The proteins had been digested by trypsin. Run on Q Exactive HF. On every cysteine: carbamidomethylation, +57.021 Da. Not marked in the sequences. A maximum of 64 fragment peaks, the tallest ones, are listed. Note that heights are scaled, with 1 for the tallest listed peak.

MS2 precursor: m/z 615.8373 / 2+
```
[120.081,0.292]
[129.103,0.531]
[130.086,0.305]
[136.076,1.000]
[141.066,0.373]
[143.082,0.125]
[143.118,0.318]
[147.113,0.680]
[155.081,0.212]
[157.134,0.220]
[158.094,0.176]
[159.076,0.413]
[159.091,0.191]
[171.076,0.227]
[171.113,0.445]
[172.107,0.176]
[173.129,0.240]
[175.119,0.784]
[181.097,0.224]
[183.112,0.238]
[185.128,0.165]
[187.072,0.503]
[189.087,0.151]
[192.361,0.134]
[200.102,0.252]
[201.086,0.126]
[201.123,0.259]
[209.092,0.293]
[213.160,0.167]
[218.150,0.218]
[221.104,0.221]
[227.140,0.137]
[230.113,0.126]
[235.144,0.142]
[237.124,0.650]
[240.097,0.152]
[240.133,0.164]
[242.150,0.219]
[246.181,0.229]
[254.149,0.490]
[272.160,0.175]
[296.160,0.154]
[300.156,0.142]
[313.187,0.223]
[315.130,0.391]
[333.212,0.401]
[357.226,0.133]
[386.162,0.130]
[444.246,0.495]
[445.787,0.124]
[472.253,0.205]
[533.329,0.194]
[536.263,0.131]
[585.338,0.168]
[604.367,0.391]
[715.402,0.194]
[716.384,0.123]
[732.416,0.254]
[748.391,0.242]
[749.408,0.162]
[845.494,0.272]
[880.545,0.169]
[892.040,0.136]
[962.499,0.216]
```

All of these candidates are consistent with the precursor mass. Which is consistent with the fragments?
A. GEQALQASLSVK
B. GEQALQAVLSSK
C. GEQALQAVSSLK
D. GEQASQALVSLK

Answer A: GEQALQASLSVK. b and y ions with a match: 10 for A, 8 for B, 8 for C and 5 for D.

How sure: very high, 99%
Matched peaks:
147.113	y1
129.103	y1-H2O
187.072	b2
254.149	int(ASL-H2O)
159.076	a2
333.212	y3
315.130	b3
604.367	y6
130.086	y1-NH3
845.494	y8
732.416	y7
246.181	y2
313.187	int(QAL)
533.329	y5
715.402	y7-NH3
272.160	int(ASL)
386.162	b4